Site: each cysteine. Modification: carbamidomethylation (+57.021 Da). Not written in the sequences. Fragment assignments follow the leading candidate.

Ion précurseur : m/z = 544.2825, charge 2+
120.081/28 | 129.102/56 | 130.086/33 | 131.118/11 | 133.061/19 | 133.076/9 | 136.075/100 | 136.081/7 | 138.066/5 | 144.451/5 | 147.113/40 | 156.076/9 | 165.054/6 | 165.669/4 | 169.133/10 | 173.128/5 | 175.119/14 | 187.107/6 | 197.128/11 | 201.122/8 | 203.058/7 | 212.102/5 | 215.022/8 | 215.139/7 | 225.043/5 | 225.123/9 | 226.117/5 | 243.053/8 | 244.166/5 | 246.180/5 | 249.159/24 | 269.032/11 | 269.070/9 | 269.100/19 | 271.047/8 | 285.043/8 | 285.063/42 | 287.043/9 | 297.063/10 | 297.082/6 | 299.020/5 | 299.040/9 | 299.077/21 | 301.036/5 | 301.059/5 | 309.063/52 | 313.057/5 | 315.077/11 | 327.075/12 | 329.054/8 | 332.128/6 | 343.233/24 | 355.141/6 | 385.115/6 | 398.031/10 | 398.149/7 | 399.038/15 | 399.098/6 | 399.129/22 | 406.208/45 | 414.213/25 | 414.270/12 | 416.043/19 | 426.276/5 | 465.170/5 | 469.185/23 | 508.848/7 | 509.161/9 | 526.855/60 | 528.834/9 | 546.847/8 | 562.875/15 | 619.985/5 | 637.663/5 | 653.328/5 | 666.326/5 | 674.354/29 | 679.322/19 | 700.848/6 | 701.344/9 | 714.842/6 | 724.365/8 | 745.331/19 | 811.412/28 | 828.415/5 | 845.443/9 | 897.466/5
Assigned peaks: y1-H2O at 129.102, y1-NH3 at 130.086, imm. Y at 136.075, y1 at 147.113, y2 at 246.180, a2 at 249.159, MEA internal at 332.128, y3 at 343.233, HME internal at 398.149, y7 2+ at 406.208, b3 at 414.213, y4 at 414.270, HMEA internal at 469.185, y6 at 674.354, b6 at 745.331, y7 at 811.412
Top hit: YLHMEAPVK
Reliability: 0.99
Not ruled out: nothing close
Theoretical neutral mass: 1086.5532 Da; Bonds covered: 6 of 8; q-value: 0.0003; Protein's organism: Homo sapiens; Neutral mass: 1086.550 Da; Peptide ends: one end was not made by the enzyme; Order not fixed by the main ion series: Y1-L2, M4-E5

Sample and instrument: The sample was taken from Homo sapiens. Sample details: strain: hTERT ipn02.3 2lambda Schwann cell line; material: cultured Schwann cells; genotype: NF2 knockout; clone: NF2 knockout clone 3; medium: DMEM with 10% fetal bovine serum; extract: multiplexed kinase inhibitor bead (MIB) enrichment. Protease: trypsin. Measured on Q Exactive HF (HCD).